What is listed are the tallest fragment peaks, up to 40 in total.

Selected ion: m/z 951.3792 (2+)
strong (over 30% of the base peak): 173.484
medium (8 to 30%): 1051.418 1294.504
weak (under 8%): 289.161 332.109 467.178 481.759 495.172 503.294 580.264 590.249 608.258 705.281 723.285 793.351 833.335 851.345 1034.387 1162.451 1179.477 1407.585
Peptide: TDDYLDQPC[Carboxymethyl]C[Carboxymethyl]ETINR [secure]
PTMs: carboxymethylation on C9 and carboxymethylation on C10
Elemental formula: C76H116N20O33S2
Precursor error: -0.9 ppm
Share of listed intensity explained: 45%
Neutral mass: 1900.744 Da
Peak identities:
y2	289.161
y4	503.294
y6	793.351
y8	1051.418
y9	1179.477
y9^2	590.249
y10	1294.504
y11	1407.585
b3	332.109
b4	495.172
b5	608.258
b6	723.285
b7	851.345
y8-NH3	1034.387
y9-NH3	1162.451
b6-H2O	705.281
b7-H2O	833.335
a4	467.178
a5	580.264

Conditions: The sample was sourced from Sus scrofa. Experimental condition: material: vocal fold; treatment: native (not decellularized). Proteolysis: trypsin. Tandem mass spectra were obtained on Orbitrap Fusion.